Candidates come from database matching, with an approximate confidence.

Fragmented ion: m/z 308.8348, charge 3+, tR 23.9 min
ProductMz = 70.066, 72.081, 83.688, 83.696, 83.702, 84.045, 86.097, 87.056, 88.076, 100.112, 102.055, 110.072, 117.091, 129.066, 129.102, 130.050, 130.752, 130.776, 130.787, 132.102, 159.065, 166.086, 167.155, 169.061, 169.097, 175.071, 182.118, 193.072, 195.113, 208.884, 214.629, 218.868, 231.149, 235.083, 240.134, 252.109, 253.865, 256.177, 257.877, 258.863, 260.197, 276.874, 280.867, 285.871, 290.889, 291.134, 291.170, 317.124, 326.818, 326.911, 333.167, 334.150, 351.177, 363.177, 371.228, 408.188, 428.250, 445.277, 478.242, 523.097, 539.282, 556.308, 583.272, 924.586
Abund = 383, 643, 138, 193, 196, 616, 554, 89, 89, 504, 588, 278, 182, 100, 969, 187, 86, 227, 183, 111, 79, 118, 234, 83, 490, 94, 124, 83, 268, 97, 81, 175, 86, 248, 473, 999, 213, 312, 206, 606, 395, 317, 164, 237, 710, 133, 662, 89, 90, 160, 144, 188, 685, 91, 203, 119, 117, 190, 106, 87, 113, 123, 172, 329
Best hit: NHVEGQKL
Confidence in the match: 98%
Elemental formula: C39H65N13O13
Precursor error: +0.1 ppm
Explained intensity: 37%
Backbone bonds with an ion: 5 of 7
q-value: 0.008
Species: Homo sapiens
Measured neutral mass: 923.483 Da
Residues whose order the peaks leave open: N1-H2, G5-Q6
Ions assigned: Imm-V (72.081); Imm-E-H2O (84.045); Imm-L/I (86.097); a1 (87.056); Imm-E (102.055); Imm-H (110.072); y1 (132.102); y4-NH3++ (214.629); b2-NH3 (235.083); b2 (252.109); y2 (260.197); b3-H2O (333.167); b3-NH3 (334.150); b3 (351.177); y3-NH3 (371.228); y4-NH3 (428.250); y4 (445.277); y5-H2O (556.308)

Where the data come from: The origin of the sample is Homo sapiens. Sample details: material: lung tumor tissue; clinical group: non-small cell lung carcinoma; extract: MHC class I immunoprecipitation (W6/32), eluted peptides. No protease was added before measurement. MS used: orbitrap.